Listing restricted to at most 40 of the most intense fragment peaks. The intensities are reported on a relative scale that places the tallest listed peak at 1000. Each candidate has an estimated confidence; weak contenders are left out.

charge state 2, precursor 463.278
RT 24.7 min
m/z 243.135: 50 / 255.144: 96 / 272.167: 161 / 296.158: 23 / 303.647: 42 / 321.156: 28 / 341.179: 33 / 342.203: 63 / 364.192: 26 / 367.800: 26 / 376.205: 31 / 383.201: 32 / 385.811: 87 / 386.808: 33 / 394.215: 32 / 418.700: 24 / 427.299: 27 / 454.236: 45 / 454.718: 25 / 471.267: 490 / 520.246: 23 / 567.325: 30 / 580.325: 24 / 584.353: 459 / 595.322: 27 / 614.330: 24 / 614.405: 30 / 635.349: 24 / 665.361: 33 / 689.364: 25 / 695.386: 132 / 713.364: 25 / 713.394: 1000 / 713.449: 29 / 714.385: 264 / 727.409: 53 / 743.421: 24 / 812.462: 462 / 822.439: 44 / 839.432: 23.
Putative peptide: IVEIAQPR
Confidence: confident
Modifications: none | Calculated mass: 924.5393 Da | Organism: Caulobacter vibrioides | Order not shown by the fragments: A5-R8
Ion assignments: internal-EI = 243.135, y2-NH3 = 255.144, b3 = 342.203, y3-NH3 = 383.201, y4-NH3 = 454.236, y4 = 471.267, y5-NH3 = 567.325, y5 = 584.353, y6-H2O = 695.386, y6 = 713.394, y7 = 812.462

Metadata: The biological material was derived from Caulobacter vibrioides NA1000. The sample: strain: NA1000; material: whole cells. The digest was prepared with trypsin. The instrument was timsTOF Pro.